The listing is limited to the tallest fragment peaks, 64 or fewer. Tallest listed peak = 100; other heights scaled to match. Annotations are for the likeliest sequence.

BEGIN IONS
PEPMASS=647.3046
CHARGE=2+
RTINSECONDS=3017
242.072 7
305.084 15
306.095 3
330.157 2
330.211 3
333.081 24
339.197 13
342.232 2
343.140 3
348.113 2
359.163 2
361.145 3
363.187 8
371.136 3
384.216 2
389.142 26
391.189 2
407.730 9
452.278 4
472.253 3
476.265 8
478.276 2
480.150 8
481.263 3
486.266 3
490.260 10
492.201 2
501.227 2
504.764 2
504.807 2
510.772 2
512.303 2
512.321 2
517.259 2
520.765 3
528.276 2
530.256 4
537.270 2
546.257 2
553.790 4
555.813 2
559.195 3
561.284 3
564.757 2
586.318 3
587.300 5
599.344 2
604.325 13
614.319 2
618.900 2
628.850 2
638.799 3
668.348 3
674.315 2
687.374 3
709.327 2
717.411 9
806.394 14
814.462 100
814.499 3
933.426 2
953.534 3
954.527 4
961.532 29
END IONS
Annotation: 305.08 [a2], 333.08 [b2], 339.20 [PIQ internal], 363.19 [y3], 407.73 [y7++], 472.25 [y8-H2O++], 476.27 [y4], 480.15 [b3], 481.26 [y8++], 486.27 [FPIQ internal], 559.20 [b4-H2O], 561.28 [y9++], 586.32 [y5-H2O], 587.30 [y5-NH3], 604.33 [y5], 638.80 [p-NH3++], 717.41 [y6], 814.46 [y7], 961.53 [y8]
Candidates, best first:
1) (cam)-DC(cam)FPIQLSEK | probable, 85%
Modifications: carbamidomethylation on the N-terminus and carbamidomethylation on C2; Calculated mass: 1292.6071 Da; Cleavages seen: 7 of 9; Residues whose order the peaks leave open: S8-K10

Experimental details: The protein sample was treated with trypsin for digestion.